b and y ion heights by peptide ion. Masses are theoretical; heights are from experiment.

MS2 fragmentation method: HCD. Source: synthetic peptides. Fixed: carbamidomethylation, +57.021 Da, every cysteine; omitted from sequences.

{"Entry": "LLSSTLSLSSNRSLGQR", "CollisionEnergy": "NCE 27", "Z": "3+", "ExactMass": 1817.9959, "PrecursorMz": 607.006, "data": [[175.119, 1, "y1"], [227.175, 14, "b2"], [314.207, 3, "b3"], [502.765, 1, "y9^2"], [559.307, 2, "y10^2"], [602.823, 10, "y11^2"], [659.365, 9, "y12^2"], [709.889, 7, "y13^2"], [753.405, 12, "y14^2"], [796.921, 100, "y15^2"], [853.463, 9, "y16^2"]]}

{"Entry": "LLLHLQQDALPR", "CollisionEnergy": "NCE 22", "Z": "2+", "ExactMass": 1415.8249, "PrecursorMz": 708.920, "data": [[227.175, 16, "b2"], [272.172, 44, "y2"], [385.256, 11, "y3"], [456.293, 41, "y4"], [477.318, 27, "b4"], [539.294, 100, "y9^2"], [571.320, 8, "y5"], [590.402, 34, "b5"], [595.836, 97, "y10^2"], [699.378, 27, "y6"], [718.461, 14, "b6"], [827.437, 47, "y7"], [846.520, 4, "b7"], [940.521, 45, "y8"], [961.547, 29, "b8"], [1032.584, 12, "b9"], [1077.580, 24, "y9"], [1145.668, 42, "b10"], [1190.664, 9, "y10"]]}

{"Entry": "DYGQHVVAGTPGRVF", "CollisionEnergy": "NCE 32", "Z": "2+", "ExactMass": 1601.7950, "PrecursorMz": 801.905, "data": [[166.086, 7, "y1"], [279.098, 9, "b2"], [336.119, 3, "b3"], [464.178, 5, "b4"], [570.320, 17, "y11^2"], [575.330, 33, "y5"], [601.237, 41, "b5"], [662.860, 8, "y13^2"], [669.831, 11, "b13^2"], [676.378, 6, "y6"], [700.305, 41, "b6"], [719.365, 7, "b14^2"], [733.399, 33, "y7"], [744.391, 17, "y14^2"], [799.373, 21, "b7"], [804.436, 59, "y8"], [870.410, 9, "b8"], [903.505, 100, "y9"], [927.432, 4, "b9"], [1002.573, 49, "y10"], [1028.480, 5, "b10"], [1139.632, 18, "y11"]]}

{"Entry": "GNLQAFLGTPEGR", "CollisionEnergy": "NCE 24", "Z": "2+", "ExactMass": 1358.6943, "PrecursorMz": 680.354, "data": [[172.072, 18, "b2"], [175.119, 1, "y1"], [232.140, 7, "y2"], [285.156, 21, "b3"], [413.214, 9, "b4"], [458.236, 51, "y4"], [484.251, 14, "b5"], [538.280, 8, "y10^2"], [559.283, 19, "y5"], [594.822, 9, "y11^2"], [616.305, 100, "y6"], [631.320, 12, "b6"], [729.389, 50, "y7"], [744.404, 12, "b7"], [801.425, 3, "b8"], [876.457, 63, "y8"], [902.473, 8, "b9"], [947.495, 57, "y9"], [1075.553, 17, "y10"], [1188.637, 1, "y11"]]}

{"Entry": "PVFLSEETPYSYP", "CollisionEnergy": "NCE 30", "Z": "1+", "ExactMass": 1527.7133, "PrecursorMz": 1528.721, "data": [[197.128, 49, "b2"], [344.197, 100, "b3"], [457.281, 44, "b4"], [544.313, 30, "b5"], [673.356, 26, "b6"], [727.330, 18, "y6"], [802.398, 77, "b7"]]}

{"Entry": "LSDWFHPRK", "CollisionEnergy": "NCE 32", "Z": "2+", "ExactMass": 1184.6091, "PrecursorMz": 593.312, "data": [[147.113, 14, "y1"], [201.123, 16, "b2"], [269.166, 6, "y4^2"], [303.214, 8, "y2"], [316.150, 25, "b3"], [342.701, 4, "y5^2"], [400.267, 100, "y3"], [435.740, 29, "y6^2"], [493.254, 22, "y7^2"], [502.230, 8, "b4"], [536.770, 40, "y8^2"], [649.298, 6, "b5"], [684.394, 59, "y5"], [786.357, 10, "b6"], [870.473, 26, "y6"], [985.500, 27, "y7"], [1072.532, 16, "y8"]]}

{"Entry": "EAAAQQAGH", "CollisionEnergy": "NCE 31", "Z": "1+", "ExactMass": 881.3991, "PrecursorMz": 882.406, "data": [[156.077, 66, "y1"], [213.098, 70, "y2"], [272.124, 51, "b3"], [284.135, 100, "y3"], [343.161, 31, "b4"], [412.194, 63, "y4"], [471.220, 65, "b5"], [540.253, 41, "y5"], [599.278, 66, "b6"], [611.290, 44, "y6"], [670.315, 49, "b7"], [682.327, 54, "y7"], [727.337, 24, "b8"]]}

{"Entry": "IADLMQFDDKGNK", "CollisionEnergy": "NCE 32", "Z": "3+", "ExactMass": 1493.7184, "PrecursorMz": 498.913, "data": [[131.081, 28, "y2^2"], [147.113, 36, "y1"], [185.128, 59, "b2"], [261.156, 10, "y2"], [281.153, 4, "y5^2"], [300.155, 100, "b3"], [318.177, 32, "y3"], [413.239, 6, "b4"], [446.272, 37, "y4"], [476.230, 14, "y8^2"], [541.750, 44, "y9^2"], [544.280, 9, "b5"], [561.299, 27, "y5"], [589.282, 5, "b10^2"], [598.292, 30, "y10^2"], [655.806, 42, "y11^2"], [676.326, 34, "y6"], [691.324, 55, "y12^2"], [823.394, 99, "y7"], [934.434, 44, "b8"], [951.453, 47, "y8"], [1082.494, 31, "y9"]]}

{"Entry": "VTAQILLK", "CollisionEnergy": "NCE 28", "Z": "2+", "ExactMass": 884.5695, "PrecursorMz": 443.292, "data": [[147.113, 5, "y1"], [201.123, 24, "b2"], [260.197, 6, "y2"], [272.160, 2, "b3"], [373.281, 7, "y3"], [486.365, 7, "y4"], [614.424, 7, "y5"], [685.461, 100, "y6"]]}

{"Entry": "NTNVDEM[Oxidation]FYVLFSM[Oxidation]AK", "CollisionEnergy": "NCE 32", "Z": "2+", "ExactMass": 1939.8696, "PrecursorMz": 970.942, "data": [[147.113, 4, "y1"], [216.098, 100, "b2"], [218.150, 11, "y2"], [330.141, 29, "b3"], [365.185, 7, "y3"], [429.209, 18, "b4"], [452.217, 45, "y4"], [599.286, 43, "y5"], [712.370, 42, "y6"], [811.438, 30, "y7"], [974.502, 27, "y8"], [1121.570, 25, "y9"], [1268.605, 12, "y10"], [1397.648, 6, "y11"], [1512.675, 17, "y12"]]}

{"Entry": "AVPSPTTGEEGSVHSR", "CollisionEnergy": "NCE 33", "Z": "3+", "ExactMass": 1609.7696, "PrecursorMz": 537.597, "data": [[171.113, 21, "b2"], [175.119, 2, "y1"], [200.109, 3, "y3^2"], [249.643, 1, "y4^2"], [262.151, 6, "y2"], [293.159, 1, "y5^2"], [321.670, 5, "y6^2"], [386.191, 2, "y7^2"], [399.210, 9, "y3"], [479.223, 5, "y9^2"], [498.278, 4, "y4"], [529.747, 14, "y10^2"], [580.271, 13, "y11^2"], [585.310, 3, "y5"], [628.797, 100, "y12^2"], [642.332, 14, "y6"], [672.313, 21, "y13^2"], [720.839, 24, "y14^2"], [771.374, 9, "y7"], [900.417, 4, "y8"], [957.438, 10, "y9"], [1058.486, 10, "y10"], [1159.534, 4, "y11"], [1256.587, 4, "y12"]]}

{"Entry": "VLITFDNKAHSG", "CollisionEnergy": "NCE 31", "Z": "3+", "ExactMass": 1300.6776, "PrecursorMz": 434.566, "data": [[163.071, 19, "y2"], [213.160, 56, "b2"], [300.130, 24, "y3"], [307.156, 11, "y6^2"], [364.670, 9, "y7^2"], [371.167, 14, "y4"], [438.204, 56, "y8^2"], [466.266, 13, "b8^2"], [488.728, 100, "y9^2"], [499.262, 10, "y5"], [501.785, 3, "b9^2"], [545.270, 41, "y10^2"], [601.812, 13, "y11^2"], [613.305, 29, "y6"], [728.332, 50, "y7"], [875.401, 50, "y8"], [976.448, 46, "y9"]]}

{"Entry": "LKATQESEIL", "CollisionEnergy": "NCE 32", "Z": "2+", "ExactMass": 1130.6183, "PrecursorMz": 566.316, "data": [[132.102, 54, "y1"], [242.186, 10, "b2"], [245.186, 28, "y2"], [313.223, 3, "b3"], [336.190, 3, "b6^2"], [379.706, 4, "b7^2"], [414.271, 3, "b4"], [444.227, 5, "b8^2"], [542.330, 7, "b5"], [671.372, 16, "b6"], [758.404, 14, "b7"], [887.447, 100, "b8"], [1000.531, 20, "b9"], [1018.542, 1, "y9"]]}